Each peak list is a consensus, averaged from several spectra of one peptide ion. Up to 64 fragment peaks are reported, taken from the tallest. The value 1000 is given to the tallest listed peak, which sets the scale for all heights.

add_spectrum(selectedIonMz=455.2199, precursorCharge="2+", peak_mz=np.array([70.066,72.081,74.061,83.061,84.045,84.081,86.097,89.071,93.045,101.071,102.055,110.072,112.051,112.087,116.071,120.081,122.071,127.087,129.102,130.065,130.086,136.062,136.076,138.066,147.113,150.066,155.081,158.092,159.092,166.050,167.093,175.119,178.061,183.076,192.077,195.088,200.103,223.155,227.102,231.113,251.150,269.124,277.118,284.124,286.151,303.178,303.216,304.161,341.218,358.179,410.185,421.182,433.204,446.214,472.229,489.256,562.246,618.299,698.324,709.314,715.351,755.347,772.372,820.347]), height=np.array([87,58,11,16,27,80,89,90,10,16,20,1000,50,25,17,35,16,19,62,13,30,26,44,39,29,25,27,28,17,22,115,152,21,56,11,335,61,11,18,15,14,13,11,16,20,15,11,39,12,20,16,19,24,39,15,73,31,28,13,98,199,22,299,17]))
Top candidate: HGPEWQR
How sure: secure, 99%
Modified residues: none | Formula: C40H56N14O11 | Explained intensity: 69% | From protein: Iron(III) enterobactin esterase (fes, P13039) | Organism: Escherichia coli
Interpreted peaks: 175.12: y1+, 303.18: y2+, 489.26: y3+, 618.30: y4+, 715.35: y5+, 358.18: y5++, 772.37: y6+, 195.09: b2+, 421.18: b4+, 158.09: y1-NH3+, 286.15: y2-NH3+, 472.23: y3-NH3+, 698.32: y5-NH3+, 755.35: y6-NH3+, 167.09: a2+, 446.21: parent-H2O++, 127.09: internal-GP-CO, 155.08: internal-GP, 227.10: internal-PE, 284.12: internal-GPE, 70.07: imm(P), 84.05: imm(E-H2O), 101.07: imm(Q), 102.06: imm(E), 110.07: imm(H), 112.09: imm(R-NH3), 159.09: imm(W)

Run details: The sample was sourced from Escherichia coli. Fragment ions were generated by HCD.